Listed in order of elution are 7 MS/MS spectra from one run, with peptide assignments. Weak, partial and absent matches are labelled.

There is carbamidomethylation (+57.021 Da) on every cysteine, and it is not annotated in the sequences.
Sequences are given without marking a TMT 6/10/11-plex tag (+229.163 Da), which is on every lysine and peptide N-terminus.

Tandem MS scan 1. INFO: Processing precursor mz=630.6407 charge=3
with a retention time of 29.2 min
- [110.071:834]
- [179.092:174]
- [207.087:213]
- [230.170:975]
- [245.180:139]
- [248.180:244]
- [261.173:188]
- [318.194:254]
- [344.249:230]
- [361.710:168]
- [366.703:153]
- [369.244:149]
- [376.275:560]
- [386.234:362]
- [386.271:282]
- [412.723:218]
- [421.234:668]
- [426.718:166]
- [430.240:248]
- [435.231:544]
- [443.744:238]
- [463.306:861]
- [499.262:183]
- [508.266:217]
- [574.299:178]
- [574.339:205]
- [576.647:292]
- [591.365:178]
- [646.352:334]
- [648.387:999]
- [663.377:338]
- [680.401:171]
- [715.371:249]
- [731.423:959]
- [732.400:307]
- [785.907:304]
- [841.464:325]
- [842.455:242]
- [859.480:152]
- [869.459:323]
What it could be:
* RYNS(ph)HQM(ox)GQSK - 99%
Modified residues: phosphorylation on S4 and oxidation on M7; Chemical formula: C70[13C]8H127N22[15N]2O26PS; Monoisotopic mass: 1888.9021 Da; Residues whose order the peaks leave open: Y2-N3, S4-M7
Explained peaks:
- [110.071:834] = imm. H
- [179.092:174] = unassigned
- [207.087:213] = unassigned
- [230.170:975] = whole tag
- [245.180:139] = unassigned
- [248.180:244] = unassigned
- [261.173:188] = unassigned
- [318.194:254] = unassigned
- [344.249:230] = unassigned
- [361.710:168] = unassigned
- [366.703:153] = b4-98^2+
- [369.244:149] = unassigned
- [376.275:560] = y1
- [386.234:362] = unassigned
- [386.271:282] = b1
- [412.723:218] = unassigned
- [421.234:668] = unassigned
- [426.718:166] = unassigned
- [430.240:248] = unassigned
- [435.231:544] = b5-98^2+
- [443.744:238] = unassigned
- [463.306:861] = y2
- [499.262:183] = b6-98^2+
- [508.266:217] = unassigned
- [574.299:178] = unassigned
- [574.339:205] = y3-17
- [576.647:292] = unassigned
- [591.365:178] = y3
- [646.352:334] = b3-17
- [648.387:999] = y4
- [663.377:338] = b3
- [680.401:171] = unassigned
- [715.371:249] = unassigned
- [731.423:959] = y5-64
- [732.400:307] = b4-98
- [785.907:304] = unassigned
- [841.464:325] = unassigned
- [842.455:242] = unassigned
- [859.480:152] = y6-64
- [869.459:323] = b5-98

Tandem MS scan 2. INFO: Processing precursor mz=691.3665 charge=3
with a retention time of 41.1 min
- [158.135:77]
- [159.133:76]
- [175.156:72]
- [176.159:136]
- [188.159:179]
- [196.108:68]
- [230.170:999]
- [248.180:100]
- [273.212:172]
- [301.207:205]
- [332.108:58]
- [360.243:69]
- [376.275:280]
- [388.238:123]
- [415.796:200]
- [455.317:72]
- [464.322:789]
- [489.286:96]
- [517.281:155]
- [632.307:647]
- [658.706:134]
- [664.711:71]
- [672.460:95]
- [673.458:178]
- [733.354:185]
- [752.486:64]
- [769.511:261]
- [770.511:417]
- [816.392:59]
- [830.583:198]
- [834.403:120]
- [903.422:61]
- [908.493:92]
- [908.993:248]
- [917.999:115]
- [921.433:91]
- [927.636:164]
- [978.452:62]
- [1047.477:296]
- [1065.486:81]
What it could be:
* ASEDTTSGS(ph)PPKK - 98%
Modified residues: phosphorylation on S9; Chemical formula: C77[13C]12H150N18[15N]3O32P; Monoisotopic mass: 2071.0807 Da; Residues whose order the peaks leave open: P11-K12
Explained peaks:
- [158.135:77] = unassigned
- [159.133:76] = unassigned
- [175.156:72] = unassigned
- [176.159:136] = unassigned
- [188.159:179] = unassigned
- [196.108:68] = unassigned
- [230.170:999] = whole tag
- [248.180:100] = unassigned
- [273.212:172] = a1
- [301.207:205] = b1
- [332.108:58] = int SED
- [360.243:69] = a2
- [376.275:280] = y1
- [388.238:123] = b2
- [415.796:200] = y3^2+
- [455.317:72] = int PK
- [464.322:789] = y4^2+
- [489.286:96] = a3
- [517.281:155] = b3
- [632.307:647] = b4
- [658.706:134] = parent-98^3+
- [664.711:71] = unassigned
- [672.460:95] = unassigned
- [673.458:178] = unassigned
- [733.354:185] = b5
- [752.486:64] = unassigned
- [769.511:261] = unassigned
- [770.511:417] = unassigned
- [816.392:59] = b6-18
- [830.583:198] = y3
- [834.403:120] = b6
- [903.422:61] = b7-18
- [908.493:92] = unassigned
- [908.993:248] = unassigned
- [917.999:115] = unassigned
- [921.433:91] = b7
- [927.636:164] = y4
- [978.452:62] = b8
- [1047.477:296] = b9-98
- [1065.486:81] = unassigned

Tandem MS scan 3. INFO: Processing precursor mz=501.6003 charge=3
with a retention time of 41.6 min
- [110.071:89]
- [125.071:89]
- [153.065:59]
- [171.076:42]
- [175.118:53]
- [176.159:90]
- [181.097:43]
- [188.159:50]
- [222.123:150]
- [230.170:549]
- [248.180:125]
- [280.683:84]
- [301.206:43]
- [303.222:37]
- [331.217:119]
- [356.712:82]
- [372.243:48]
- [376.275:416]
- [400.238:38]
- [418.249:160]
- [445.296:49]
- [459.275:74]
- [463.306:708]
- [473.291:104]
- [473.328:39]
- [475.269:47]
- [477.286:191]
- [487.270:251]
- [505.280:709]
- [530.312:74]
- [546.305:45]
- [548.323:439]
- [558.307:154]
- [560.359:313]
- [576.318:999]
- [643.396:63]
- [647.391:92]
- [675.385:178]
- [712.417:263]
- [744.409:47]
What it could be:
* TSSAVST(ph)PSK - 80%
* TSSAVS(ph)TPSK - 20%
Positional isomers that this scan does not fully resolve.
Explained peaks (top candidate):
- [110.071:89] = unassigned
- [125.071:89] = unassigned
- [153.065:59] = unassigned
- [171.076:42] = unassigned
- [175.118:53] = unassigned
- [176.159:90] = unassigned
- [181.097:43] = unassigned
- [188.159:50] = unassigned
- [222.123:150] = unassigned
- [230.170:549] = whole tag
- [248.180:125] = unassigned
- [280.683:84] = y3^2+
- [301.206:43] = unassigned
- [303.222:37] = a1
- [331.217:119] = b1
- [356.712:82] = unassigned
- [372.243:48] = unassigned
- [376.275:416] = y1
- [400.238:38] = b2-18
- [418.249:160] = b2
- [445.296:49] = y2-18
- [459.275:74] = unassigned
- [463.306:708] = y2
- [473.291:104] = unassigned
- [473.328:39] = unassigned
- [475.269:47] = unassigned
- [477.286:191] = a3
- [487.270:251] = b3-18
- [505.280:709] = b3
- [530.312:74] = unassigned
- [546.305:45] = unassigned
- [548.323:439] = a4
- [558.307:154] = b4-18
- [560.359:313] = y3
- [576.318:999] = b4
- [643.396:63] = y4-98
- [647.391:92] = a5
- [675.385:178] = b5
- [712.417:263] = unassigned
- [744.409:47] = b6-18

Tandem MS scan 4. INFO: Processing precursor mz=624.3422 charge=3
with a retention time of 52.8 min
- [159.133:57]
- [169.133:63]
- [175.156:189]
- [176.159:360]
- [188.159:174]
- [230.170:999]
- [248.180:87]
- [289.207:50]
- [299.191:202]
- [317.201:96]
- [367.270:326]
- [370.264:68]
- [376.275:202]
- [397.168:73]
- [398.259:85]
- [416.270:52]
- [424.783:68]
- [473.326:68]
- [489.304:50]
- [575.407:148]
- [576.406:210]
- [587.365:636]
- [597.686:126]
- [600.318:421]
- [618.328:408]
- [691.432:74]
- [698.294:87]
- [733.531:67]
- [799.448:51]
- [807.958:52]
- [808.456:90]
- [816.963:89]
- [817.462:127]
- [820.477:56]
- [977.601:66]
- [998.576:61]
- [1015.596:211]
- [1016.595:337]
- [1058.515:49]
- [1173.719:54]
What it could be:
* SVS(ph)DPVEDKK - 80%
* S(ph)VSDPVEDKK - 20%
Positional isomers that this scan does not fully resolve.
Explained peaks (top candidate):
- [159.133:57] = unassigned
- [169.133:63] = unassigned
- [175.156:189] = unassigned
- [176.159:360] = unassigned
- [188.159:174] = unassigned
- [230.170:999] = whole tag
- [248.180:87] = unassigned
- [289.207:50] = a1
- [299.191:202] = unassigned
- [317.201:96] = b1
- [367.270:326] = y2^2+
- [370.264:68] = unassigned
- [376.275:202] = y1
- [397.168:73] = unassigned
- [398.259:85] = b2-18
- [416.270:52] = b2
- [424.783:68] = y3^2+
- [473.326:68] = unassigned
- [489.304:50] = y4^2+
- [575.407:148] = unassigned
- [576.406:210] = unassigned
- [587.365:636] = y6^2+
- [597.686:126] = unassigned
- [600.318:421] = b4-98
- [618.328:408] = unassigned
- [691.432:74] = unassigned
- [698.294:87] = b4
- [733.531:67] = y2
- [799.448:51] = unassigned
- [807.958:52] = unassigned
- [808.456:90] = unassigned
- [816.963:89] = unassigned
- [817.462:127] = unassigned
- [820.477:56] = unassigned
- [977.601:66] = y4
- [998.576:61] = unassigned
- [1015.596:211] = unassigned
- [1016.595:337] = unassigned
- [1058.515:49] = unassigned
- [1173.719:54] = y6

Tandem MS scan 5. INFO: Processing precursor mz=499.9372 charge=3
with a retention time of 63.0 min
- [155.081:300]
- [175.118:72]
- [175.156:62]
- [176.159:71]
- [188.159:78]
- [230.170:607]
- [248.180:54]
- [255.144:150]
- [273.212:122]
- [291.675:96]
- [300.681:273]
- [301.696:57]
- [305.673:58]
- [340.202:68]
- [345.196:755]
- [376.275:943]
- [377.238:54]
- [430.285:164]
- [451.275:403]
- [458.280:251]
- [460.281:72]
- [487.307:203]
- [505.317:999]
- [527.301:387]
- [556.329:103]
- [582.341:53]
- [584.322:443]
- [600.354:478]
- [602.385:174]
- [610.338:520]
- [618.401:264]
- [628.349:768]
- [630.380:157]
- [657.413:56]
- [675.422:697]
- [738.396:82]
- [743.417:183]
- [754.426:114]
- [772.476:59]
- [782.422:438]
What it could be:
* DLS(ph)TPGLEK - 80%
* DLST(ph)PGLEK - 20%
Positional isomers that this scan does not fully resolve.
Explained peaks (top candidate):
- [155.081:300] = int PG
- [175.118:72] = unassigned
- [175.156:62] = unassigned
- [176.159:71] = unassigned
- [188.159:78] = unassigned
- [230.170:607] = whole tag
- [248.180:54] = unassigned
- [255.144:150] = unassigned
- [273.212:122] = unassigned
- [291.675:96] = unassigned
- [300.681:273] = unassigned
- [301.696:57] = unassigned
- [305.673:58] = unassigned
- [340.202:68] = unassigned
- [345.196:755] = b1
- [376.275:943] = y1
- [377.238:54] = unassigned
- [430.285:164] = a2
- [451.275:403] = unassigned
- [458.280:251] = b2
- [460.281:72] = unassigned
- [487.307:203] = y2-18
- [505.317:999] = y2
- [527.301:387] = b3-98
- [556.329:103] = unassigned
- [582.341:53] = unassigned
- [584.322:443] = unassigned
- [600.354:478] = unassigned
- [602.385:174] = unassigned
- [610.338:520] = unassigned
- [618.401:264] = y3
- [628.349:768] = b4-98
- [630.380:157] = unassigned
- [657.413:56] = y4-18
- [675.422:697] = y4
- [738.396:82] = unassigned
- [743.417:183] = unassigned
- [754.426:114] = unassigned
- [772.476:59] = y5
- [782.422:438] = b6-98

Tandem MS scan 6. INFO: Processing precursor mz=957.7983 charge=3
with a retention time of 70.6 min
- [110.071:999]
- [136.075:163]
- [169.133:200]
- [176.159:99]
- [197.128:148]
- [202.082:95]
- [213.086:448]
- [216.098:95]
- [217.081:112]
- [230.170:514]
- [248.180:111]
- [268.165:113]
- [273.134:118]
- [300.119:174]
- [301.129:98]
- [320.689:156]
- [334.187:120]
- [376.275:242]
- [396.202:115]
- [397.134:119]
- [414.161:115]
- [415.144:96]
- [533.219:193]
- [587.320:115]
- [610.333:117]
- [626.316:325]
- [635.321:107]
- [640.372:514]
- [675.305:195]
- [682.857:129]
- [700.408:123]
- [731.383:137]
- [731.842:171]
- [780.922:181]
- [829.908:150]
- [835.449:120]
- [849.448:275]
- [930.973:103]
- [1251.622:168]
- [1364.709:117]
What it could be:
* RGQS(ph)PQSSPDLPVHYIPVAPDSNT - 85%
Modified residues: phosphorylation on S4; Chemical formula: C119[13C]4H193N33[15N]O43P; Monoisotopic mass: 2870.3803 Da; Residues whose order the peaks leave open: R1-D10, P12-V13, H14-A19, P20-T24
Explained peaks:
- [110.071:999] = imm. H
- [136.075:163] = imm. Y
- [169.133:200] = int PV-28
- [176.159:99] = unassigned
- [197.128:148] = int PV
- [202.082:95] = int SN
- [213.086:448] = int PD
- [216.098:95] = y2-18
- [217.081:112] = y2-17
- [230.170:514] = whole tag
- [248.180:111] = unassigned
- [268.165:113] = int PVA
- [273.134:118] = int HY-28
- [300.119:174] = int SPD
- [301.129:98] = int HY
- [320.689:156] = b4-98^2+
- [334.187:120] = int PVH
- [376.275:242] = unassigned
- [396.202:115] = unassigned
- [397.134:119] = unassigned
- [414.161:115] = int PDSN
- [415.144:96] = unassigned
- [533.219:193] = y5
- [587.320:115] = unassigned
- [610.333:117] = int PVHYI
- [626.316:325] = b10-98^2+
- [635.321:107] = unassigned
- [640.372:514] = b4-98
- [675.305:195] = b10^2+
- [682.857:129] = b11-98^2+
- [700.408:123] = unassigned
- [731.383:137] = b12-98^2+
- [731.842:171] = b11^2+
- [780.922:181] = b13-98^2+
- [829.908:150] = b13^2+
- [835.449:120] = unassigned
- [849.448:275] = b14-98^2+
- [930.973:103] = b15-98^2+
- [1251.622:168] = b10-98
- [1364.709:117] = b11-98

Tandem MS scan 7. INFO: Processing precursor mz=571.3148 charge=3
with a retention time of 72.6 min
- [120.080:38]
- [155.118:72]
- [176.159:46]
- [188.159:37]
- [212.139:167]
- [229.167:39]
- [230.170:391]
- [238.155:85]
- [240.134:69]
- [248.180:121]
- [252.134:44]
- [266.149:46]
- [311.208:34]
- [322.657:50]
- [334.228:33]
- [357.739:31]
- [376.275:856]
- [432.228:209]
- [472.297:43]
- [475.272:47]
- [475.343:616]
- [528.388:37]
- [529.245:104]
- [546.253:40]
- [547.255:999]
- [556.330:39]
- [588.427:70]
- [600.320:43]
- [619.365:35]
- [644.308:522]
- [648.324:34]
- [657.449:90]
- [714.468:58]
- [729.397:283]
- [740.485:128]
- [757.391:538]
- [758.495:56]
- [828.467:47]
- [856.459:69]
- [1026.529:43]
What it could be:
* SDDPIVTS(ph)LVK - 70%
* SDDPIVT(ph)SLVK - 30%
Positional isomers that this scan does not fully resolve.
Explained peaks (top candidate):
- [120.080:38] = unassigned
- [155.118:72] = unassigned
- [176.159:46] = unassigned
- [188.159:37] = unassigned
- [212.139:167] = unassigned
- [229.167:39] = unassigned
- [230.170:391] = whole tag
- [238.155:85] = unassigned
- [240.134:69] = unassigned
- [248.180:121] = unassigned
- [252.134:44] = unassigned
- [266.149:46] = unassigned
- [311.208:34] = unassigned
- [322.657:50] = unassigned
- [334.228:33] = unassigned
- [357.739:31] = unassigned
- [376.275:856] = y1
- [432.228:209] = b2
- [472.297:43] = unassigned
- [475.272:47] = unassigned
- [475.343:616] = y2
- [528.388:37] = unassigned
- [529.245:104] = b3-18
- [546.253:40] = unassigned
- [547.255:999] = b3
- [556.330:39] = unassigned
- [588.427:70] = y3
- [600.320:43] = unassigned
- [619.365:35] = unassigned
- [644.308:522] = b4
- [648.324:34] = unassigned
- [657.449:90] = y4-98
- [714.468:58] = unassigned
- [729.397:283] = a5
- [740.485:128] = unassigned
- [757.391:538] = b5
- [758.495:56] = y5-98
- [828.467:47] = a6
- [856.459:69] = b6
- [1026.529:43] = b8-98

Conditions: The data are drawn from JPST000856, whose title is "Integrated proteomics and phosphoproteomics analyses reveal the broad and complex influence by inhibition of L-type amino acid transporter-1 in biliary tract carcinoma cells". Sample origin: Homo sapiens. Proteins were proteolysed with trypsin. Measurements were performed with Q Exactive as the instrument.